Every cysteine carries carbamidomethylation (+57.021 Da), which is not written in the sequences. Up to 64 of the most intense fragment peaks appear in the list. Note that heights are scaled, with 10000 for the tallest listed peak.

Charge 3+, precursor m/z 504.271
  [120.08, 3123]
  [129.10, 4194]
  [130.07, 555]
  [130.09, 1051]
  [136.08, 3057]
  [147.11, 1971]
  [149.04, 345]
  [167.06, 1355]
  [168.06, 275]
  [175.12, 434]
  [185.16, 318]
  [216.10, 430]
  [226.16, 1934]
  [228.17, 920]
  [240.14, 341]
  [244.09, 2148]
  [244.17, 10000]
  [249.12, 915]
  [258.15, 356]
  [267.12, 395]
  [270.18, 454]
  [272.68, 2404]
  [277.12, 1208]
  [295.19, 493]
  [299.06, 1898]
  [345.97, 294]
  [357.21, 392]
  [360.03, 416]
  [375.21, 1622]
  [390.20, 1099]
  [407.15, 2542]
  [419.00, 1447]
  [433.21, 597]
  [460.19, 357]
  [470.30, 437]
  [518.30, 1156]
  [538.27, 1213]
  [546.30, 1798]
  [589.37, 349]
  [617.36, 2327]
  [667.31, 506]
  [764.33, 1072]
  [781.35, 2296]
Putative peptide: VKEFLINEYMPK
Certainty: confident, 99%
Modified residues: none
Chemical formula: C71H111N15O19S
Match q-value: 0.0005
Neutral mass: 1509.791 Da
Stretches of unproven order: V1-K2, F4-L5
Ions assigned: 147.11 = y1 +K, 244.17 = y2 +P, 375.21 = y3 +M, 538.27 = y4 +Y, 667.31 = y5 +E, 781.35 = y6 +N, 228.17 = b2 +VK, 357.21 = b3 +E, 617.36 = b5 +FL, 129.10 = y1-18, 130.09 = y1-17, 226.16 = y2-18, 764.33 = y6-17, 589.37 = a5, 216.10 = int(NE-28), 240.14 = int(KE-18), 244.09 = int(NE), 249.12 = int(EF-28), 258.15 = int(KE), 277.12 = int(EF), 390.20 = int(EFL), 407.15 = int(NEY), 518.30 = int(KEFL), 120.08 = imm(F), 136.08 = imm(Y)

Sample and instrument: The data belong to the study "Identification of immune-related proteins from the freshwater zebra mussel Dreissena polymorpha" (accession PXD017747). Sample organism: Dreissena polymorpha. Protease used: trypsin. MS/MS acquired on Q Exactive HF.